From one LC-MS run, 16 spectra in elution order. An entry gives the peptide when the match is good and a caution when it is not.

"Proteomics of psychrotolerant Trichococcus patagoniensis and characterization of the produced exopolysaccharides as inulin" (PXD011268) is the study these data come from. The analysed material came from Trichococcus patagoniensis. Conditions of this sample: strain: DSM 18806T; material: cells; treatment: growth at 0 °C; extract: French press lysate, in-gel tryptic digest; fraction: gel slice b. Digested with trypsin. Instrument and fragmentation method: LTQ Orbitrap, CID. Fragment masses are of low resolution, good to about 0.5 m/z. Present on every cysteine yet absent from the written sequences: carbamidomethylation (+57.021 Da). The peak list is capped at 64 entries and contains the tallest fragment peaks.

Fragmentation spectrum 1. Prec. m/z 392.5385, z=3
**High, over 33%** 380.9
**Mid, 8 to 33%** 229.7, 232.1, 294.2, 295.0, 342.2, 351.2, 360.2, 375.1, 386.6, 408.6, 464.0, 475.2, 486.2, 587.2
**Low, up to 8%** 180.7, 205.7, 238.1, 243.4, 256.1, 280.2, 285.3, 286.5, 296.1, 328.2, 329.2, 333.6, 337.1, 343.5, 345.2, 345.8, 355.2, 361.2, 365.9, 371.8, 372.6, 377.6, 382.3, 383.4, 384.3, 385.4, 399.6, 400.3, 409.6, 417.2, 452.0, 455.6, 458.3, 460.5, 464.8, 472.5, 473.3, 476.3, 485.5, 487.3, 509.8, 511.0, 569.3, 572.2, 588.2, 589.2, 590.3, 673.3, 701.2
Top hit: VRVMTNDQGR
Reliability: 99%
Share of listed intensity explained: 42%
Bonds covered: 7 of 9
Source protein: Translation initiation factor IF-2 (infB, A0A2T5IKA0)
Position in protein: 536-545
Residues the ladder does not order: V1-R2, G9-R10
Assigned peaks: 232.1 is y2, 256.1 is b2, 294.2 is b5(2+), 295.0 is y5(2+), 342.2 is b6-H2O(2+) or y3-H2O, 345.8 is y6(2+), 351.2 is b6(2+), 355.2 is b3, 360.2 is y3, 361.2 is y3 iso1, 386.6 is p-H2O(3+), 408.6 is b7(2+), 475.2 is y4, 476.3 is y4 iso1, 486.2 is b4, 487.3 is b4 iso1, 587.2 is b5, 588.2 is b5 iso1, 589.2 is y5, 590.3 is y5 iso1

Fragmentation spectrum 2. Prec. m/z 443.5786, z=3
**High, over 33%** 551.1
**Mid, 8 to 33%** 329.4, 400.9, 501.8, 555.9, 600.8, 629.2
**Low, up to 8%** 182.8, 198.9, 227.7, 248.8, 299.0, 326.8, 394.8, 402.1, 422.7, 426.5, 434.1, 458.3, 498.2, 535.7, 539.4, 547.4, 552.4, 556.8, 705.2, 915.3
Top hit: AGVVSPITDADRK
Reliability: 99%
Share of listed intensity explained: 75%
Bonds covered: 6 of 12
Source protein: P-type Ca(2+) transporter (C8U37_10563, A0A2T5IMW7)
Position in protein: 458-470
Residues the ladder does not order: P6-I7, T8-K13
Assigned peaks: 299.0 is a4, 326.8 is b4, 501.8 is y9(2+), 551.1 is y10(2+), 600.8 is y11(2+), 629.2 is y12(2+), 705.2 is y6, 915.3 is y8

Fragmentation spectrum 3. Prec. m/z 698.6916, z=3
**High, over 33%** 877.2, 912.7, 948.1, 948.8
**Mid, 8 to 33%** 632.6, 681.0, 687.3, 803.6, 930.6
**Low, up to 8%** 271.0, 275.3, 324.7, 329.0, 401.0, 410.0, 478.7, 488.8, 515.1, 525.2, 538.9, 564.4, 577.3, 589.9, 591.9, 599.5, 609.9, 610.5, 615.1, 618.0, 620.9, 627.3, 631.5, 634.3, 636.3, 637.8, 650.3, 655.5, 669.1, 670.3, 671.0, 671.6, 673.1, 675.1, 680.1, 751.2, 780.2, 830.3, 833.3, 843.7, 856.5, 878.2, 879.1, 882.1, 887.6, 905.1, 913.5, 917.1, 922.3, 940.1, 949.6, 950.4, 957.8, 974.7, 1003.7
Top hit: AQAAFSNLNDKTQESVSGVK
Reliability: 90%
Share of listed intensity explained: 45%
Bonds covered: 3 of 19
Source protein: ATP-binding cassette subfamily B protein (C8U37_10919, A0A2T5IKA6)
Position in protein: 189-208
Residues the ladder does not order: A1-Q2, F5-K20
Assigned peaks: 271.0 is b3, 632.6 is y18(3+), 687.3 is y7-H2O, 877.2 is y16(2+), 912.7 is y17(2+), 948.1 is y18(2+)

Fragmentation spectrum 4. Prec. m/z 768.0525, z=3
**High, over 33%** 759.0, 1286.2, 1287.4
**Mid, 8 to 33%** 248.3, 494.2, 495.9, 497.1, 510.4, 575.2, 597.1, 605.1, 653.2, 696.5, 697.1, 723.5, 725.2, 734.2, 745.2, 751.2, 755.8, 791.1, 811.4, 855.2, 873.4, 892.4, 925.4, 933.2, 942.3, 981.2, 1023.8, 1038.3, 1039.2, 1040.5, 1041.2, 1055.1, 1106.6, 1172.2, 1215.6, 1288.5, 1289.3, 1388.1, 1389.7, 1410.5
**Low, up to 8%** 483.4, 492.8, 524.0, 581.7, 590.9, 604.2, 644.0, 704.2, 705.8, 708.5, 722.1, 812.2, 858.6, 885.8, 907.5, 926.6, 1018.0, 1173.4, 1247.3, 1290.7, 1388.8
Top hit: GALVSTETGKTTTYGIM[+15.9949]GVEDR
Reliability: 90%
Share of listed intensity explained: 13%
Bonds covered: 5 of 21
Source protein: Large ribosomal subunit assembly factor BipA (bipA, A0A2T5IRC9)
Position in protein: 490-511
Residues the ladder does not order: G1-T8, G9-Y14, G18-R22
Assigned peaks: 575.2 is y5, 697.1 is b14-H2O(2+), 704.2 is y6-H2O, 705.8 is b14(2+), 722.1 is y6, 734.2 is b15(2+), 759.0 is b8, 791.1 is b16(2+), 892.4 is y8, 1410.5 is b14

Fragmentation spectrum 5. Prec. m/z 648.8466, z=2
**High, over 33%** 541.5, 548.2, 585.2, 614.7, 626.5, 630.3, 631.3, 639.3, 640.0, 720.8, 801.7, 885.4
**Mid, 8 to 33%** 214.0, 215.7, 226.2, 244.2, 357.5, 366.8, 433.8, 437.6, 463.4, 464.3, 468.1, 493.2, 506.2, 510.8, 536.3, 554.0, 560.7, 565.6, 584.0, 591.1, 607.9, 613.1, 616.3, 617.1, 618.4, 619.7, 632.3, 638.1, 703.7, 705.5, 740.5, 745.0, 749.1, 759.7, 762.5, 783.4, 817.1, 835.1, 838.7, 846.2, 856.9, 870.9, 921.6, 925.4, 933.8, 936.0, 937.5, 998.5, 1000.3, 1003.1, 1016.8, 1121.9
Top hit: NTFATTLSTNVK
Reliability: 90%
Share of listed intensity explained: 11%
Bonds covered: 4 of 11
Source protein: Oligopeptidase F (C8U37_10175, A0A2T5IR12)
Position in protein: 232-243
Residues the ladder does not order: N1-T2, F3-T5, T6-L7, S8-T9, N10-K12
Assigned peaks: 541.5 is y10(2+), 548.2 is y5, 640.0 is p-H2O(2+), 762.5 is y7, 937.5 is b9

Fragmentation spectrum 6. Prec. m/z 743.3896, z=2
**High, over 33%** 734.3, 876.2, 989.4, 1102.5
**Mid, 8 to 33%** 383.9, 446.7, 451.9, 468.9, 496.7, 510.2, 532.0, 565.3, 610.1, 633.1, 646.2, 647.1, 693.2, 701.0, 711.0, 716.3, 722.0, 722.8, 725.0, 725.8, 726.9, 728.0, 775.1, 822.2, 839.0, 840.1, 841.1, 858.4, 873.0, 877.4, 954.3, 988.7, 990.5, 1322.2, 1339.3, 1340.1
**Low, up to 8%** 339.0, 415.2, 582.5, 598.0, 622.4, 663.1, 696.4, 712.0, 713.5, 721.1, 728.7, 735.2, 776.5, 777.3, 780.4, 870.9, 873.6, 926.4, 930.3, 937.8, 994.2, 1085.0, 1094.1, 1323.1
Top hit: YGYILTENGTGAVK
Reliability: 99%
Share of listed intensity explained: 59%
Bonds covered: 8 of 13
Source protein: Mannose-1-phosphate guanylyltransferase (C8U37_10250, A0A2T5IQ47)
Position in protein: 156-169
Residues the ladder does not order: Y1-G2, G9-V13
Assigned peaks: 383.9 is b3, 532.0 is y6, 610.1 is b5, 633.1 is y12(2+), 646.2 is y7, 647.1 is y7 iso1, 693.2 is b6-H2O, 711.0 is b6, 712.0 is b6 iso1, 734.3 is p-H2O(2+), 775.1 is y8, 822.2 is b7-H2O, 840.1 is b7, 876.2 is y9, 877.4 is y9 iso1, 926.4 is a8, 954.3 is b8, 989.4 is y10, 990.5 is y10 iso1, 994.2 is b9-NH3, 1102.5 is y11, 1339.3 is b13, 1340.1 is b13 iso1

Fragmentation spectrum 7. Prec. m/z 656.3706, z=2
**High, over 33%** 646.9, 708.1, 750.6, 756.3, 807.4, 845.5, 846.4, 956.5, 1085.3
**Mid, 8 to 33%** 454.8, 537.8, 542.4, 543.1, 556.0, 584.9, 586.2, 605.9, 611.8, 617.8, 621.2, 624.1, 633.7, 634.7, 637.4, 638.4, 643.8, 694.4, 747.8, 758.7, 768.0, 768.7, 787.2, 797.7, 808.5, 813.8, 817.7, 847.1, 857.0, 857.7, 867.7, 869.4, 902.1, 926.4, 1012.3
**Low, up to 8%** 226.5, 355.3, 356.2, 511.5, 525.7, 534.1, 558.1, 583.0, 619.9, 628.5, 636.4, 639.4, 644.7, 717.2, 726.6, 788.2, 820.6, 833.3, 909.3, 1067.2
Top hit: IIEVTPNGVVDR
Reliability: 90%
Share of listed intensity explained: 17%
Bonds covered: 3 of 11
Source protein: ATPase subunit of ABC transporter with duplicated ATPase domains (C8U37_1239, A0A2T5IBQ4)
Position in protein: 507-518
Residues the ladder does not order: V4-T5, P6-R12
Assigned peaks: 534.1 is y10-H2O(2+), 543.1 is y10(2+), 556.0 is b5, 756.3 is y7, 956.5 is y9, 1085.3 is y10

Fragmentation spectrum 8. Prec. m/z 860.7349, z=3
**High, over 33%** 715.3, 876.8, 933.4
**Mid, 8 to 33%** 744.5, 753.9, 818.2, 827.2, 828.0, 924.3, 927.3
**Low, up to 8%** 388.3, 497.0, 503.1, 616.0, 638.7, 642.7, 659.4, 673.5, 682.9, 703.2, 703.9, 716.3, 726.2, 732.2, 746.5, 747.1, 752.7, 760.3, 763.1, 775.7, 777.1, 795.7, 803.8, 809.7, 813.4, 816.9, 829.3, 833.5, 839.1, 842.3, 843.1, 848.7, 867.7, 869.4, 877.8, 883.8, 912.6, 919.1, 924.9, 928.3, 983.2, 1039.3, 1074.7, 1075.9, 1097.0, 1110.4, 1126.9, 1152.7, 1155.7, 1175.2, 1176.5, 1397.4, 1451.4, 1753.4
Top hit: GAAKHEADM[+15.9949]EGYETFVIPDDVGGR
Reliability: 90%
Share of listed intensity explained: 63%
Bonds covered: 8 of 23
Source protein: Glucose-6-phosphate isomerase (pgi, A0A2T5IJ61)
Position in protein: 184-207
Residues the ladder does not order: G1-K4, H5-Y12, T14-V16, P18-D19, V21-G22, G23-R24
Assigned peaks: 503.1 is y5, 638.7 is b12(2+), 703.2 is b13(2+), 715.3 is y7, 716.3 is y7 iso1, 744.5 is b14-H2O(2+), 753.9 is b14(2+) or y14-H2O(2+), 827.2 is b15(2+) or y15(2+), 867.7 is b16-H2O(2+), 876.8 is b16(2+), 924.3 is b17-H2O(2+), 927.3 is y9 or b9, 933.4 is b17(2+), 1097.0 is b20(2+), 1126.9 is y20(2+), 1175.2 is b22(2+)

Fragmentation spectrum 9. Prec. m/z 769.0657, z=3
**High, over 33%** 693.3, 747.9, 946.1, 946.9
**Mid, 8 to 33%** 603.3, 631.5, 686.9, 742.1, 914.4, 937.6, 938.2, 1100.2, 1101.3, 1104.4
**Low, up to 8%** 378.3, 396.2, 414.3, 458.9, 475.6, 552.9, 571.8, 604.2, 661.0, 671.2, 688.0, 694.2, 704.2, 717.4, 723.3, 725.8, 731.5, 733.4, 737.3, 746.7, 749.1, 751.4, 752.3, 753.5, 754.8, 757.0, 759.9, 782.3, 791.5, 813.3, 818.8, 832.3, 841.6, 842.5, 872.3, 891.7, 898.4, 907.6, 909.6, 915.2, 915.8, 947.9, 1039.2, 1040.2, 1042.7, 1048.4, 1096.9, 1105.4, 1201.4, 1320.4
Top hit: IDGKPITFLDTPGHAAFTTM[+15.9949]R
Reliability: 99%
Share of listed intensity explained: 44%
Bonds covered: 9 of 20
Source protein: Translation initiation factor IF-2 (infB, A0A2T5IKA0)
Position in protein: 365-385
Residues the ladder does not order: I1-D2, G3-K4, P5-F8, L9-D10, P12-G13, F17-R21
Assigned peaks: 475.6 is y8(2+), 603.3 is y11(2+), 631.5 is y17(3+), 671.2 is y5, 686.9 is y19-H2O(3+), 693.3 is y19(3+), 717.4 is y13(2+), 742.1 is y6, 813.3 is y7, 872.3 is b8, 937.6 is y17-H2O(2+), 946.9 is y17(2+), 1104.4 is y10, 1105.4 is y10 iso1

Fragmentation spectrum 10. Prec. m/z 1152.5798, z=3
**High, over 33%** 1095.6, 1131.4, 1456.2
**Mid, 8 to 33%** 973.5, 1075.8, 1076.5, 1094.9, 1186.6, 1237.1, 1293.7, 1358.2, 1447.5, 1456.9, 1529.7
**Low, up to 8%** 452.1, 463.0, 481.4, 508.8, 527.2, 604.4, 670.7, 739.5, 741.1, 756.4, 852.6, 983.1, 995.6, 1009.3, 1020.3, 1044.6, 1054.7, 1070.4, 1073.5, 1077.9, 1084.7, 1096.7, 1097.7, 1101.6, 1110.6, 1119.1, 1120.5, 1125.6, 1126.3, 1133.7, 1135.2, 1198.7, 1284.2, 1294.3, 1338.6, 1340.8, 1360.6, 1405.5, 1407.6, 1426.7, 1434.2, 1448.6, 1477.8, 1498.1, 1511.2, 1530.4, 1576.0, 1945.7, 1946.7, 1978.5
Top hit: TAGPAM[+15.9949]PVEITGLNAAPQAGDHFVVFEDEKTAR
Reliability: 99%
Share of listed intensity explained: 61%
Bonds covered: 14 of 32
Source protein: Translation initiation factor IF-2 (infB, A0A2T5IKA0)
Position in protein: 549-581
Residues the ladder does not order: T1-A2, G3-A5, P7-V8, G12-L13, P17-D21, H22-V25, F26-D28, E29-R33
Assigned peaks: 527.2 is b6-H2O, 604.4 is y5, 739.5 is y12(2+), 973.5 is y17(2+), 995.6 is y8, 1009.3 is y18(2+), 1044.6 is y19(2+), 1076.5 is y30(3+) or y9-H2O, 1084.7 is b11, 1094.9 is b32(3+) or y9, 1095.6 is y31(3+), 1101.6 is y20(2+), 1186.6 is y22(2+), 1237.1 is y23(2+), 1293.7 is y24(2+), 1358.2 is y25(2+), 1426.7 is b28(2+), 1447.5 is y27-H2O(2+), 1456.2 is y27(2+), 1477.8 is y12, 1529.7 is y28(2+)

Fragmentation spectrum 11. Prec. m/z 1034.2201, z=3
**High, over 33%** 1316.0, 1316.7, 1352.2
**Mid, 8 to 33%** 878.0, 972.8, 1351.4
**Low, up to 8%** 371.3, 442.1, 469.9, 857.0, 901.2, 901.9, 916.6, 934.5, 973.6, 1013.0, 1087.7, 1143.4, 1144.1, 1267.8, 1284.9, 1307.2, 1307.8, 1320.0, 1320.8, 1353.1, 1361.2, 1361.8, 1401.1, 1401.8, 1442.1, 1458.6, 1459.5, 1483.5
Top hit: LADVAPTM[+15.9949]LDLLNVEKPAEM[+15.9949]TGESLIVKA
Reliability: 90%
Share of listed intensity explained: 47%
Bonds covered: 5 of 28
Source protein: 2,3-bisphosphoglycerate-independent phosphoglycerate mutase (gpmI, A0A2T5IN72)
Position in protein: 482-510
Residues the ladder does not order: L1-A2, P6-V27, K28-A29
Assigned peaks: 878.0 is y24(3+), 901.9 is y25(3+), 934.5 is y26(3+), 972.8 is y18(2+) or y27(3+), 1307.2 is y24-H2O(2+), 1316.0 is y24(2+), 1352.2 is y25(2+), 1401.1 is y26(2+), 1442.1 is b27(2+), 1458.6 is y27(2+)

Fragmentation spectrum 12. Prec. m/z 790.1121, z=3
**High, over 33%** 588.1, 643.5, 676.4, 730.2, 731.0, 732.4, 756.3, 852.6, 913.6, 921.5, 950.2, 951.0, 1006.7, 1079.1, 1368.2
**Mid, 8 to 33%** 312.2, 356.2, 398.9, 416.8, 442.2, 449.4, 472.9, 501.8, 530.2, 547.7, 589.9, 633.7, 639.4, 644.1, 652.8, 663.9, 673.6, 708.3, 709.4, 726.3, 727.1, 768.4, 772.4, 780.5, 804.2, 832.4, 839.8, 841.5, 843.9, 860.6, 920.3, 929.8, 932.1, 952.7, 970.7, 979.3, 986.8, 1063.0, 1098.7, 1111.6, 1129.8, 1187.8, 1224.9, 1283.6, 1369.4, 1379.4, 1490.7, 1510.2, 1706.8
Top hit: TAALIGHDVTLFEAAKSLGGQLR
Reliability: 99%
Share of listed intensity explained: 37%
Bonds covered: 12 of 22
Source protein: 2,4-dienoyl-CoA reductase-like NADH-dependent reductase (Old Yellow Enzyme family) (C8U37_11831, A0A2T5IEG9)
Position in protein: 400-422
Residues the ladder does not order: T1-A2, H7-F12, E13-A14, G19-L22
Assigned peaks: 530.2 is y5, 643.5 is y6, 730.2 is y7, 732.4 is b22(3+), 756.3 is b15(2+), 841.5 is y8-NH3, 860.6 is b9-H2O, 920.3 is b18(2+), 921.5 is y17(2+), 929.8 is y9, 950.2 is y18(2+), 1006.7 is y19(2+), 1063.0 is y20(2+), 1098.7 is y21(2+), 1129.8 is y11

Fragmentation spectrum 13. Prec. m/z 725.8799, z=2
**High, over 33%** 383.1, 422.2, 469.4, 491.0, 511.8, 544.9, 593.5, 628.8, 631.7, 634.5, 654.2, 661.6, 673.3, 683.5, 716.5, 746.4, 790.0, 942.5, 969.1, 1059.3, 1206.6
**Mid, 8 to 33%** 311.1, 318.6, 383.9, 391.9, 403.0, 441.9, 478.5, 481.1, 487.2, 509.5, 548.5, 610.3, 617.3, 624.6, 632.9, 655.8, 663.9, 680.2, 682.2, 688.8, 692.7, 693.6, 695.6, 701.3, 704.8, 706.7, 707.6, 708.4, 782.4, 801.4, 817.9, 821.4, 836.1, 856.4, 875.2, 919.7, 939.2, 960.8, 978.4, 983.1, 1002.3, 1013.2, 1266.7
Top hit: YDIVEAVLQSGEK
Reliability: 80%
Assigned peaks: 391.9 is b3, 403.0 is y4-NH3, 491.0 is b4, 716.5 is p-H2O(2+), 1013.2 is b9-H2O, 1059.3 is y10

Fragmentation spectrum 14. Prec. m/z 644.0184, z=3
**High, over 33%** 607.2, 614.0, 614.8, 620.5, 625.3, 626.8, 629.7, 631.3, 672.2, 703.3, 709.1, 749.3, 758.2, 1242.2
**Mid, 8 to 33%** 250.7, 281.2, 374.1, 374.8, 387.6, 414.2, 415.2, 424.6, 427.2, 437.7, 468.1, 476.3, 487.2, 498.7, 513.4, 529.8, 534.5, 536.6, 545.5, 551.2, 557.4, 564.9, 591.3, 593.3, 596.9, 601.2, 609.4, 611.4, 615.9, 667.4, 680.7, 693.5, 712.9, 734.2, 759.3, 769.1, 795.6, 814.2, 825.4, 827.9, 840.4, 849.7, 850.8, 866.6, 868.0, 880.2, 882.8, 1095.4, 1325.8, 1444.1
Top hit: ISDVVSASLQNIESLAQR
Reliability: 99%
Share of listed intensity explained: 26%
Bonds covered: 9 of 17
Source protein: Replicative DNA helicase (C8U37_11365, A0A2T5IIJ9)
Position in protein: 162-179
Residues the ladder does not order: I1-V4, S8-L9, Q10-I12, E13-S14, Q17-R18
Assigned peaks: 374.1 is y3, 415.2 is b4, 487.2 is y4, 529.8 is y9(2+), 601.2 is b6, 614.0 is b12(2+), 629.7 is y11(2+), 672.2 is b7, 703.3 is y6, 709.1 is y13(2+), 758.2 is y14(2+), 814.2 is b16(2+)

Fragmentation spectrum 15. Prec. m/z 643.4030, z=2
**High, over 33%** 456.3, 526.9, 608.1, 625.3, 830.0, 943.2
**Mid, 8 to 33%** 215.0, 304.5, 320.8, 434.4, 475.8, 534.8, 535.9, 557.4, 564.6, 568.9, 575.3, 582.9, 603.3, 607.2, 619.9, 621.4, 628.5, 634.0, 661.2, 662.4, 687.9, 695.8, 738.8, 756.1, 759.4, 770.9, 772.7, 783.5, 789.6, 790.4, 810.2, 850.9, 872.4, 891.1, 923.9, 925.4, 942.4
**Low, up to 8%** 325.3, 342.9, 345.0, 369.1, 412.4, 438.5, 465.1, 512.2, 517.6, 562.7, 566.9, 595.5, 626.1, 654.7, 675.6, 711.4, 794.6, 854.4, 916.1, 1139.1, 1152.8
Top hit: GFLGTVIAAIPVK
Reliability: 90%
Share of listed intensity explained: 29%
Bonds covered: 5 of 12
Source protein: Fe-S cluster assembly protein SufD (C8U37_1127, A0A2T5IIV9)
Position in protein: 401-413
Residues the ladder does not order: G1-T5, I7-A8, P11-K13
Assigned peaks: 342.9 is y3, 456.3 is y9(2+) or y4, 475.8 is b5 or y10-H2O(2+), 526.9 is y5, 634.0 is p-H2O(2+), 711.4 is y7, 810.2 is y8, 830.0 is b9, 943.2 is b10

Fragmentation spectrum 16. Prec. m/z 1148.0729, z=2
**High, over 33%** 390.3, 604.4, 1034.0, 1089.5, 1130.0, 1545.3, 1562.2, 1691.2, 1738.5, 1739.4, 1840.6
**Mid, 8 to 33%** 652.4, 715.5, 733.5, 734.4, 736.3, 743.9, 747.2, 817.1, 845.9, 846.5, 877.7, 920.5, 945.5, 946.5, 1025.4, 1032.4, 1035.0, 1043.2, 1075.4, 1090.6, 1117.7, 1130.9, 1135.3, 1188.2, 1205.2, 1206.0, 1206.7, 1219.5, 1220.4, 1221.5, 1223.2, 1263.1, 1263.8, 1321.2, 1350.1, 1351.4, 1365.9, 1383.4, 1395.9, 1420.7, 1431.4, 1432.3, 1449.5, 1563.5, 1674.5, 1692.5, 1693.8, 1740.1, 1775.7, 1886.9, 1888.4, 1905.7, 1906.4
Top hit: VQIDTPEEYMGSVIETISQR
Reliability: 99%
Share of listed intensity explained: 38%
Bonds covered: 10 of 19
Source protein: Large ribosomal subunit assembly factor BipA (bipA, A0A2T5IRC9)
Position in protein: 407-426
Residues the ladder does not order: V1-D4, P6-Y9, T16-I17, S18-R20
Assigned peaks: 390.3 is y3, 604.4 is y5, 733.5 is y6, 734.4 is y6 iso1, 846.5 is y7, 920.5 is y16(2+), 945.5 is y8, 1032.4 is y9, 1075.4 is b9, 1089.5 is y10, 1090.6 is y10 iso1, 1206.7 is b10, 1220.4 is y11, 1221.5 is y11 iso1, 1449.5 is b13, 1738.5 is y15, 1739.4 is y15 iso1, 1775.7 is b16-NH3, 1905.7 is b17